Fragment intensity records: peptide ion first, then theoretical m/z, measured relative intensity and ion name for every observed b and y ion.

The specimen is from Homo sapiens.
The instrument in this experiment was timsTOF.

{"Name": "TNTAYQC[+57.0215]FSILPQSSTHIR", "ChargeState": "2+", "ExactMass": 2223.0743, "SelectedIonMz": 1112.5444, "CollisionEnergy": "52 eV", "msms": [[551.246, 282, "b(5)"], [613.342, 1000, "y(5)"], [839.335, 827, "b(7)"], [925.485, 237, "y(8)"], [1038.569, 186, "y(9)"], [1673.843, 141, "y(14)"]]}

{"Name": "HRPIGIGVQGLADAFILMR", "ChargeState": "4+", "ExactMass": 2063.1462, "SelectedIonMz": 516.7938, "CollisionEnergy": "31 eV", "msms": [[294.167, 406, "b(2)"], [306.159, 767, "y(2)"], [366.219, 609, "b(7)++"], [419.243, 842, "y(3)"], [479.783, 692, "b(9)++"], [504.304, 428, "b(4)"], [508.293, 1000, "b(10)++"], [532.328, 827, "y(4)"], [561.326, 714, "b(5)"], [564.835, 714, "b(11)++"], [657.867, 165, "b(13)++"], [674.410, 767, "b(6)"], [679.396, 361, "y(5)"], [693.386, 677, "b(14)++"], [731.431, 955, "b(7)"], [750.433, 940, "y(6)"], [766.920, 549, "b(15)++"], [830.500, 338, "b(8)"], [865.460, 398, "y(7)"], [936.497, 361, "y(8)"], [958.558, 353, "b(9)"], [1015.580, 436, "b(10)"]]}

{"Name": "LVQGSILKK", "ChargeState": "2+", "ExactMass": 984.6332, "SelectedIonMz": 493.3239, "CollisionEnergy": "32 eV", "msms": [[275.208, 385, "y(2)"], [388.292, 146, "y(3)"], [485.272, 413, "b(5)"], [501.376, 455, "y(4)"], [588.408, 188, "y(5)"], [645.429, 911, "y(6)"], [773.488, 1000, "y(7)"], [839.535, 103, "b(8)"], [872.556, 42, "y(8)"]]}

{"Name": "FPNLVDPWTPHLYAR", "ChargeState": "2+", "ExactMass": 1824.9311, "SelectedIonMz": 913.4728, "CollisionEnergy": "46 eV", "msms": [[359.171, 541, "b(3)"], [409.219, 366, "y(3)"], [472.255, 572, "b(4)"], [522.303, 598, "y(4)"], [571.324, 402, "b(5)"], [686.351, 1000, "b(6)"], [756.415, 433, "y(6)"], [857.463, 531, "y(7)"], [1043.542, 247, "y(8)"], [1070.531, 443, "b(9)"], [1140.595, 356, "y(9)"], [1255.622, 232, "y(10)"], [1354.690, 299, "y(11)"], [1581.817, 495, "y(13)"]]}

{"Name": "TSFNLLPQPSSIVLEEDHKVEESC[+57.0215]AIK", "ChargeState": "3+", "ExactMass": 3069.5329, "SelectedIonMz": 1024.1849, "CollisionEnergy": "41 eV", "msms": [[336.155, 412, "b(3)"], [450.198, 682, "b(4)"], [563.282, 1000, "b(5)"], [600.806, 682, "y(10)++"], [676.366, 929, "b(6)"], [836.382, 553, "y(7)"], [1037.012, 600, "y(18)++"], [1085.538, 824, "y(19)++"], [1198.094, 259, "y(21)++"], [1200.604, 682, "y(10)"], [1254.636, 824, "y(22)++"]]}

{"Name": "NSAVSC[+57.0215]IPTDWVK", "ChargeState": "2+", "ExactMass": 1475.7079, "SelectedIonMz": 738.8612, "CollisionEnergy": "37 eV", "msms": [[273.119, 635, "b(3)"], [372.188, 301, "b(4)"], [432.261, 539, "y(3)"], [547.287, 417, "y(4)"], [648.335, 353, "y(5)"], [745.388, 1000, "y(6)"], [858.472, 532, "y(7)"], [1018.503, 167, "y(8)"], [1105.535, 167, "y(9)"], [1204.603, 128, "y(10)"], [1275.640, 321, "y(11)"]]}

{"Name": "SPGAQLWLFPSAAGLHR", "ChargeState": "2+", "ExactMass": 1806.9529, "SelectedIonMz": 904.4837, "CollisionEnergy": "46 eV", "msms": [[242.114, 358, "b(3)"], [313.151, 691, "b(4)"], [441.209, 634, "b(5)"], [553.320, 301, "y(5)"], [554.293, 1000, "b(6)"], [711.390, 585, "y(7)"], [740.373, 333, "b(7)"], [808.442, 569, "y(8)"], [853.457, 512, "b(8)"], [955.511, 471, "y(9)"], [1000.525, 740, "b(9)"], [1068.595, 73, "y(10)"], [1254.674, 415, "y(11)"], [1255.647, 406, "b(12)"], [1367.758, 171, "y(12)"], [1383.706, 447, "b(14)"], [1495.817, 219, "y(13)"], [1623.875, 553, "y(15)"]]}

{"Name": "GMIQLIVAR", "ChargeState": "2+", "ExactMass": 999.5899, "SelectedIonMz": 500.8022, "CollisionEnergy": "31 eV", "msms": [[345.224, 420, "y(3)"], [430.212, 343, "b(4)"], [458.309, 633, "y(4)"], [571.393, 1000, "y(5)"], [699.451, 533, "y(6)"], [812.535, 195, "y(7)"]]}

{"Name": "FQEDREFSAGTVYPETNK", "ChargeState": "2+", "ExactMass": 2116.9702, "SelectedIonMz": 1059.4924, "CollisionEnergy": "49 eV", "msms": [[588.299, 632, "y(5)"], [676.305, 1000, "b(5)"], [751.362, 1000, "y(6)"], [805.348, 701, "b(6)"], [1530.686, 402, "b(13)"]]}

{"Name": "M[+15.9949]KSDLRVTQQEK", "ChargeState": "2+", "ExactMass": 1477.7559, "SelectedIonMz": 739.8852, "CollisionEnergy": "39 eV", "msms": [[276.155, 398, "y(2)"], [404.214, 549, "y(3)"], [478.197, 655, "b(4)"], [591.281, 1000, "b(5)"], [888.490, 469, "y(7)"], [1001.574, 195, "y(8)"], [1075.556, 97, "b(9)"], [1116.601, 106, "y(9)"]]}

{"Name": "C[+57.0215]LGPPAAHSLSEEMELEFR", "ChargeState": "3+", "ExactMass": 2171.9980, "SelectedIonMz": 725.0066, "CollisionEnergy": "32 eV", "msms": [[274.122, 343, "b(2)"], [322.187, 466, "y(2)"], [331.143, 298, "b(3)"], [451.230, 219, "y(3)"], [502.753, 584, "b(10)++"], [546.269, 1000, "b(11)++"], [564.314, 365, "y(4)"], [667.323, 259, "b(7)"], [675.311, 421, "b(13)++"], [693.357, 534, "y(5)"], [740.832, 326, "b(14)++"], [753.848, 680, "y(12)++"], [804.382, 208, "b(8)"], [824.397, 303, "y(6)"], [873.412, 51, "y(15)++"], [921.938, 376, "y(16)++"], [950.449, 938, "y(17)++"], [953.440, 410, "y(7)"], [1004.498, 191, "b(10)"], [1006.991, 275, "y(18)++"], [1082.482, 191, "y(8)"], [1169.514, 343, "y(9)"]]}